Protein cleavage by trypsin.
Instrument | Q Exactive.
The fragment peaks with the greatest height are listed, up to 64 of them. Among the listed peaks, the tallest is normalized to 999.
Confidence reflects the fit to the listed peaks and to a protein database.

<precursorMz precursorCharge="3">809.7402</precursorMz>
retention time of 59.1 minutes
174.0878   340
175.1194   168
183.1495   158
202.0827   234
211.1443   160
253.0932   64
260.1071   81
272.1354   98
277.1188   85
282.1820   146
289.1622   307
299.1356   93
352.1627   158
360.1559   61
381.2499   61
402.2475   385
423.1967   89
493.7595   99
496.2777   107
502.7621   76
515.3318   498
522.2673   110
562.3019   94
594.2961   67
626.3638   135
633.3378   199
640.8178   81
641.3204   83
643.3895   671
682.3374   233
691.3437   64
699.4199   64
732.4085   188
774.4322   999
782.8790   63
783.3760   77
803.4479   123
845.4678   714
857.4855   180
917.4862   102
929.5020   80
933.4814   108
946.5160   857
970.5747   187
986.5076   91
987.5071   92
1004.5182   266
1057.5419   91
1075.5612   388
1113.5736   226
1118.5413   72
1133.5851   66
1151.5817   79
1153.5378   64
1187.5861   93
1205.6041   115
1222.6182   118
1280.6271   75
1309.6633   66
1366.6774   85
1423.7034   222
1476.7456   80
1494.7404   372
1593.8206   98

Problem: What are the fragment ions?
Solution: 175.1194 = y1 +R, 289.1622 = y2 +N, 402.2475 = y3 +L, 515.3318 = y4 +L, 643.3895 = y5 +Q, 774.4322 = y6 +M, 845.4678 = y7 +A, 946.5160 = y8 +T, 1075.5612 = y9 +E, 1222.6182 = y10 +F, 1309.6633 = y11 +S, 1366.6774 = y12 +G, 1423.7034 = y13 +G, 1494.7404 = y14 +A, 1593.8206 = y15 +V, 1113.5736 = y21²⁺, 202.0827 = b2 +NS, 299.1356 = b3 +P, 933.4814 = b9, 1004.5182 = b10 +A, 502.7621 = b10²⁺, 1205.6041 = b13 +GGS, 272.1354 = y2-NH3, 626.3638 = y5-NH3, 1057.5419 = y9-H2O, 986.5076 = b10-H2O, 493.7595 = b10-H2O²⁺, 522.2673 = b11-H2O²⁺, 1187.5861 = b13-H2O, 594.2961 = b13-H2O²⁺, 782.8790 = b16-H2O²⁺, 174.0878 = a2, 183.1495 = internal PL-CO, 211.1443 = internal PL, 253.0932 = internal DH, 260.1071 = internal MQ, 277.1188 = internal FE, 282.1820 = internal PLA, 352.1627 = internal VDH, 381.2499 = internal PLAV, 423.1967 = internal AVDH, 496.2777 = internal PLAVD, 633.3378 = internal PLAVDH, 783.3760 = b16-H2O²⁺ isotope, 987.5071 = b10-H2O isotope

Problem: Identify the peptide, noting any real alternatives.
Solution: NSPLAVDHVAGGSFETAMQLLNR, 99%

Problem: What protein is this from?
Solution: Coatomer subunit alpha (FUG_LOCUS562621, A0A4U9ET50, Gibberella zeae), residues 917 to 939.

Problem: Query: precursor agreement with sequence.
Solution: Expected m/z 809.7410; deviation -1.0 ppm.

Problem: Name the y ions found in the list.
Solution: y1, y2, y3, y4, y5, y6, y7, y8, y9, y10, y11, y12, y13, y14, y15 and y21.